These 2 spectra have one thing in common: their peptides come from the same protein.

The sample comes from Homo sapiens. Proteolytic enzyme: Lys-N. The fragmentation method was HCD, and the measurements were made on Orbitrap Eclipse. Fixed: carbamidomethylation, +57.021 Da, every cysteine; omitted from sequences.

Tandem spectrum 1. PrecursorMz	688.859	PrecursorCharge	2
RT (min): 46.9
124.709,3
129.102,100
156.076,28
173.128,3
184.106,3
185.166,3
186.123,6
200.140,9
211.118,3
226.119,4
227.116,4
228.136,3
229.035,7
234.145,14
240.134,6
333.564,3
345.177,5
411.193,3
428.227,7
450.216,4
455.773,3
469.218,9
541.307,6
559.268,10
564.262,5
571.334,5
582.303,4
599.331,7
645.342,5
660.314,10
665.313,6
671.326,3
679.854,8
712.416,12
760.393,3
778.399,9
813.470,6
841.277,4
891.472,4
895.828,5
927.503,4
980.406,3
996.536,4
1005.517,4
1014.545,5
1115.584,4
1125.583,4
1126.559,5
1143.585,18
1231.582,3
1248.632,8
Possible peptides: {"KGWNILTNSEKS": "99%"}
Fragment matches:
b2	186.12
y2	234.15
y3-H2O	345.18
y4	450.22
b4-NH3	469.22
y5	564.26
a5	571.33
b5-NH3	582.30
b5	599.33
y6	665.31
p-H2O^2	679.85
b6	712.42
y7-H2O	760.39
y7	778.40
b7	813.47
y8	891.47
b8	927.50
b9-H2O	996.54
y9	1005.52
b9	1014.55
a10	1115.58
b10-H2O	1125.58
b10-NH3	1126.56
b10	1143.59
y11-NH3	1231.58
y11	1248.63

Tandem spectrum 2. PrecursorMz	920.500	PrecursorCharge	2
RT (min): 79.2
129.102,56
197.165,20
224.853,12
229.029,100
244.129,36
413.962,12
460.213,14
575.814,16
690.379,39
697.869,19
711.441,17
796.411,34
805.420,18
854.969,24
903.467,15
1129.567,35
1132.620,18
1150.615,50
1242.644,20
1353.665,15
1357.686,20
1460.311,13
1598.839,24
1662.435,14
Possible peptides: {"KILQDIASGSHPFSQVL": "99%"}
Fragment matches:
b11^2	575.81
y6	690.38
b13^2	697.87
b6	711.44
b15-H2O^2	796.41
b15^2	805.42
b16^2	854.97
y11	1129.57
b11-H2O	1132.62
b11	1150.62
y12	1242.64
y13	1357.69
y15	1598.84

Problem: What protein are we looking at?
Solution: NADH-ubiquinone oxidoreductase 75 kDa subunit, mitochondrial (NDUFS1, P28331).

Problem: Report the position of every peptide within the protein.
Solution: KGWNILTNSEKS (98-109), KILQDIASGSHPFSQVL (450-466).

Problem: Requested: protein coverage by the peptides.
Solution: That is 29 of 727 residues, so 4%.